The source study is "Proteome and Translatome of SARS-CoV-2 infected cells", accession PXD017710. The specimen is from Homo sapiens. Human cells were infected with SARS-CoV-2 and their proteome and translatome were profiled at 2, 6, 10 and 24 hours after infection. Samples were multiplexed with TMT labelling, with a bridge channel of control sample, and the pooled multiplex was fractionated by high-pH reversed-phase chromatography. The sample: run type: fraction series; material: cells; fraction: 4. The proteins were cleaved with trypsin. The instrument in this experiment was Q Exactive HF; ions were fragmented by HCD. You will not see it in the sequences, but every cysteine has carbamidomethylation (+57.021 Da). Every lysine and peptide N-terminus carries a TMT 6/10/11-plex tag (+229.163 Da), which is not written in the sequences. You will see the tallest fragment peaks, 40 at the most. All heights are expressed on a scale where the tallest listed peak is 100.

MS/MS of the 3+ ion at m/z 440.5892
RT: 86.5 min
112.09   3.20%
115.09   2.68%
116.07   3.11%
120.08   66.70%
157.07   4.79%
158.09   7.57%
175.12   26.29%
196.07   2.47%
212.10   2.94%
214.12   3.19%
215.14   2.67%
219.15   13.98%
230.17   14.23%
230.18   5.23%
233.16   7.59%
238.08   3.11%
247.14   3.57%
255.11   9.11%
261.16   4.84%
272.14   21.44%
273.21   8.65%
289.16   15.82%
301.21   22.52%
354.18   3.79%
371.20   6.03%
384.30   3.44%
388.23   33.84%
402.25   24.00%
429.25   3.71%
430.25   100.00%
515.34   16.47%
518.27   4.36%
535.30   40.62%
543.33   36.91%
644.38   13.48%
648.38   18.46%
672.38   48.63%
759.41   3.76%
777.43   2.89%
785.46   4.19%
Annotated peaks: 112.09 [imm(R-NH3)]; 120.08 [imm(F)]; 158.09 [y1-NH3]; 175.12 [y1]; 214.12 [internal-VN]; 219.15 [internal-FV-CO]; 230.17 [cleaved tag]; 233.16 [internal-LF-CO]; 247.14 [internal-FV]; 261.16 [internal-LF]; 272.14 [y2-NH3]; 273.21 [a1]; 289.16 [y2]; 301.21 [b1]; 371.20 [y3-NH3]; 388.23 [y3]; 402.25 [a2]; 430.25 [b2]; 515.34 [a3]; 518.27 [y4-NH3]; 535.30 [y4]; 543.33 [b3]; 644.38 [a4]; 648.38 [y5]; 672.38 [b4]; 759.41 [y6-H2O]; 777.43 [y6]; 785.46 [b5]
Top candidate: AEIELFVNR
Conf.: firm, 99%
Elemental formula: C57[13C]4H99N14[15N]O17; Calculated monoisotopic mass: 1318.7448 Da; Matched intensity: 92%; Bonds covered: 8 of 8; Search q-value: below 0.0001; Species: Homo sapiens; Observed mass: 1318.746 Da